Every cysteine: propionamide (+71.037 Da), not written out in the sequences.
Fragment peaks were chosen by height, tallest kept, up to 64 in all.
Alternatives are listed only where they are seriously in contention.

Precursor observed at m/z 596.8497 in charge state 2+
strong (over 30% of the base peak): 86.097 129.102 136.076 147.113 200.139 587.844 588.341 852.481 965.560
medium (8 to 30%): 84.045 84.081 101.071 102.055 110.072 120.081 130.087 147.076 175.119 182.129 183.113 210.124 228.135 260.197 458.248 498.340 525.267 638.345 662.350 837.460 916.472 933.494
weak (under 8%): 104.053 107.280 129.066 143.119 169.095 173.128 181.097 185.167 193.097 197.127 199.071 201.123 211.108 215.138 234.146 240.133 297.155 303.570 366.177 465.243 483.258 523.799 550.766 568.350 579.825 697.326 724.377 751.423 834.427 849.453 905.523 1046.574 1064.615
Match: QVITLLNELK with a sodium ion in place of a proton (+21.982 Da); the site is not settled [strong]
Protein match: Acetyl-CoA acyltransferase 1 (ACAA1, Q3ZC41) | Location: 386-395 | Taxon: Bos taurus
Fragment annotation:
immonium Q-NH3: 84.05
immonium K-NH3: 84.08
immonium L/I: 86.10
a_1: 101.07
y_1-H2O: 129.10
y_1-NH3: 130.09
y_1: 147.11
internal IT-H2O: 197.13
a_2: 200.14
b_2-H2O: 210.12
b_2-NH3: 211.11
internal IT: 215.14
b_2: 228.14
y_2: 260.20
y_4: 525.27
p-H2O++: 587.84
p-NH3++: 588.34
y_5: 638.35
y_6: 751.42
y_7: 852.48
b_8-NH3: 916.47
b_8: 933.49
y_8: 965.56
b_9: 1046.57
y_9: 1064.62

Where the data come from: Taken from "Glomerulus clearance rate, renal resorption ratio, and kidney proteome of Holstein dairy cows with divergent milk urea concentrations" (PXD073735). The sample was obtained from Bos taurus. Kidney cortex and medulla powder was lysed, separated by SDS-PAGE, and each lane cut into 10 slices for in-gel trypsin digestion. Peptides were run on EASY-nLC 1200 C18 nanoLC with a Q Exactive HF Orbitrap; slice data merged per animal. The sample: strain: German Holstein; material: kidney cortex and medulla; medium: total mixed ration, 15% crude protein. The peptides result from digestion with trypsin. These spectra were measured on Q Exactive HF.